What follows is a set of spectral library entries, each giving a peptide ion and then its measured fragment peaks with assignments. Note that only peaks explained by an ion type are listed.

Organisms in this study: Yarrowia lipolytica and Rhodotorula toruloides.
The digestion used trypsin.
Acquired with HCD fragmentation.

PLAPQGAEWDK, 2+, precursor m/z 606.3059
```text
129.101 3 = y1-H2O
147.111 7 = y1
183.148 43 = a2
211.142 46 = b2
262.139 6 = y2
282.180 36 = b3
465.719 19 = y8^2
483.220 5 = internal PQGAE
501.239 10 = y9^2
705.320 9 = y6
816.365 4 = y7-NH3
833.382 6 = y7
930.432 100 = y8
983.449 4 = y9-H2O
1001.471 48 = y9
1114.545 10 = y10
```
Conf.: very strong, 99%